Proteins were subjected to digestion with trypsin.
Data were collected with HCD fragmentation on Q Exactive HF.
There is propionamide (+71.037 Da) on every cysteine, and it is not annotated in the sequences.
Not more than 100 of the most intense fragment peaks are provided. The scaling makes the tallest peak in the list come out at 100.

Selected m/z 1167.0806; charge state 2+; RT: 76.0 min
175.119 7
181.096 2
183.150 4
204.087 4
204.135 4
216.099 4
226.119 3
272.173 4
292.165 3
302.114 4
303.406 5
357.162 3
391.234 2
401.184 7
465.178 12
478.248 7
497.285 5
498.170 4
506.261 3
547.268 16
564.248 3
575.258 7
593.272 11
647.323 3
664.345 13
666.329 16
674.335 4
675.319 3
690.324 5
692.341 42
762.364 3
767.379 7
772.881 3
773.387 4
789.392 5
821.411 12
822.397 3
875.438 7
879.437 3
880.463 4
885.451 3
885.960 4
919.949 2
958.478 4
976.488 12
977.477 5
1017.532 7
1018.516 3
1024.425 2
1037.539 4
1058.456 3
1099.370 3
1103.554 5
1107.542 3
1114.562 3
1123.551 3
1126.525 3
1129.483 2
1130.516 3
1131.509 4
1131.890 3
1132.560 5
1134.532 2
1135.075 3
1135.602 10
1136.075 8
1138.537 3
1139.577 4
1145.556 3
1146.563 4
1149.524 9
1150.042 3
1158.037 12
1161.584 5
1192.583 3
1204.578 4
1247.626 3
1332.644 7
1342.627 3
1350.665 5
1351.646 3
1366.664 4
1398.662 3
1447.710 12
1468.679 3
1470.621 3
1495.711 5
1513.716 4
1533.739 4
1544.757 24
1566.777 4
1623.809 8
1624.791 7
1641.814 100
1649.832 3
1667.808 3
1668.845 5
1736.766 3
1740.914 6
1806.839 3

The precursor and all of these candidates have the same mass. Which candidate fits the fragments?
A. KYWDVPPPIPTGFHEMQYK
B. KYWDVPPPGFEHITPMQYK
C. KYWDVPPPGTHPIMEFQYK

KYWDVPPPGFEHITPMQYK, candidate B.

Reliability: near certain
Identified fragments: b2 at 292.165 | WD internal at 302.114 | PMQ internal at 357.162 | VPPP internal at 391.234 | WDV internal at 401.184 | YWD internal at 465.178 | b3 at 478.248 | YWDV internal at 564.248 | b4-H2O at 575.258 | b4 at 593.272 | y10++ at 647.323 | a5 at 664.345 | y5 at 666.329 | b5-H2O at 674.335 | b5-NH3 at 675.319 | b5 at 692.341 | y6 at 767.379 | y13++ at 772.881 | y13++ isotope at 773.387 | b6 at 789.392 | y14++ at 821.411 | y7 at 880.463 | y16-NH3++ at 919.949 | y8 at 1017.532 | y9 at 1146.563 | y11-H2O at 1332.644 | y11 at 1350.665 | y12 at 1447.710 | y13 at 1544.757 | b13 at 1566.777 | y14-H2O at 1623.809 | y14-NH3 at 1624.791 | y14 at 1641.814 | b14-H2O at 1649.832 | b14 at 1667.808